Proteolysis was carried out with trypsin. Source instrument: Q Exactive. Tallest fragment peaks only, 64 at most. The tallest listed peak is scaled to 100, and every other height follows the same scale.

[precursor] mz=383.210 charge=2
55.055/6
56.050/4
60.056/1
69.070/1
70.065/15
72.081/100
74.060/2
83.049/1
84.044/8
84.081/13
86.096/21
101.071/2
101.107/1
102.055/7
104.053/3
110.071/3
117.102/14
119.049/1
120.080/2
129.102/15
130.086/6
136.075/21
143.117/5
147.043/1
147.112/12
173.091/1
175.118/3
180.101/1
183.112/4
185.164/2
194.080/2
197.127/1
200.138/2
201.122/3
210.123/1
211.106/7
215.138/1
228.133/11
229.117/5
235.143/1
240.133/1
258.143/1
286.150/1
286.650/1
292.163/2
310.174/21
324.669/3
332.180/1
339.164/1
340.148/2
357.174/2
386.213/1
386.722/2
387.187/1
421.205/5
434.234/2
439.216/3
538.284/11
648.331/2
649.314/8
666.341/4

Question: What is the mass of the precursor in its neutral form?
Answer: With 1.00728 as the proton mass, (m/z − 1.00728) × 2 = 764.405 Da.

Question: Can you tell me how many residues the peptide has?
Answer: Peptide length = 7 residues.

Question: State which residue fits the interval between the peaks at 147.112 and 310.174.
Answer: For a gap of 163.062, the match is tyrosine (Y), with residue mass 163.063.

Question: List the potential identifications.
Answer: VAGDLYK (very likely)

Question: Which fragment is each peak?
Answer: 72.081: V immonium, 84.081: K-NH3 immonium, 86.096: L/I immonium, 101.107: K immonium, 129.102: y1-H2O, 130.086: y1-NH3, 136.075: Y immonium, 143.117: a2, 147.112: y1, 200.138: a3, 201.122: int. DL-CO, 210.123: b3-H2O, 228.133: b3, 229.117: int. DL, 292.163: y2-H2O, 310.174: y2, 324.669: y6-H2O++, 357.174: int. AGDL, 538.284: y4, 648.331: y6-H2O, 649.314: y6-NH3, 666.341: y6

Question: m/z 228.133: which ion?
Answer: The identity of the m/z 228.133 peak is b3: the first 3 residues (VAG), charge 1+.

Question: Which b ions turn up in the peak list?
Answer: b3.

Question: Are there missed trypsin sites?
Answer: None.

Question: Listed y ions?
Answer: y1, y2, y4 and y6.